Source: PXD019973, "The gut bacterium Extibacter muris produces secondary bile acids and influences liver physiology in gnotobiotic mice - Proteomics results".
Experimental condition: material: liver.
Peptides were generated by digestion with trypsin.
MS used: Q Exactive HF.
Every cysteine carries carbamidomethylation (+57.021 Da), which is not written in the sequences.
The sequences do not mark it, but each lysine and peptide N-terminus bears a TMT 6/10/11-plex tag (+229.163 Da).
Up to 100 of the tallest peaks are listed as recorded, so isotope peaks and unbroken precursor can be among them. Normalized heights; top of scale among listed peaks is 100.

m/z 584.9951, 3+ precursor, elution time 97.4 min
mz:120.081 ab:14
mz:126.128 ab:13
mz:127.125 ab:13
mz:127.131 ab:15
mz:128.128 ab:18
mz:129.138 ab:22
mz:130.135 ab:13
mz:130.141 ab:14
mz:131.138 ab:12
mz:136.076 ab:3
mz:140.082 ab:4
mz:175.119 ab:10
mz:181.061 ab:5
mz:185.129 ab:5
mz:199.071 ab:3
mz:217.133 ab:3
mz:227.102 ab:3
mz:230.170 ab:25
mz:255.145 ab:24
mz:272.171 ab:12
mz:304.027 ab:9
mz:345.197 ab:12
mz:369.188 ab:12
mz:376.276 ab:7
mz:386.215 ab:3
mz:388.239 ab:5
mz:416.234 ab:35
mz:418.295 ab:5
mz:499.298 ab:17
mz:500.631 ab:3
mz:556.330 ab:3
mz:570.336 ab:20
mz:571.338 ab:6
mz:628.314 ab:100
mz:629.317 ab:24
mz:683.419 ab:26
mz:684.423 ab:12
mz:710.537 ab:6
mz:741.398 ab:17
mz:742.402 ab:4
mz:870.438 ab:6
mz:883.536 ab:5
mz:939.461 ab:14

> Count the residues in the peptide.
It has 14 residues.

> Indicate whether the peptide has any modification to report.
No modification to report.

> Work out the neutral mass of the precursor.
That works out to 1751.963 Da: (m/z − 1.00728) × 3.

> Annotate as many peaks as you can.
  126.128 reporter ion
  127.125 reporter ion
  127.131 reporter ion
  128.128 reporter ion
  129.138 reporter ion
  130.135 reporter ion
  130.141 reporter ion
  131.138 reporter ion
  175.119 y1
  185.129 internal LA
  230.170 intact tag
  255.145 y2-17
  272.171 y2
  345.197 b1
  369.188 y3-17
  386.215 y3
  388.239 a2
  416.234 b2
  499.298 y4
  570.336 y5
  571.338 y5 iso1
  628.314 b4
  629.317 b4 iso1
  683.419 y6
  684.423 y6 iso1
  741.398 b5
  742.402 b5 iso1
  870.438 b6
  883.536 y8
  939.461 b7-18

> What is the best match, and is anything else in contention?
DAPDIESILALNPR
Certainty: very strong, 99%

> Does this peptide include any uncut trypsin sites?
Count: 0.

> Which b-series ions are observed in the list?
b1, b2, b4, b5 and b6.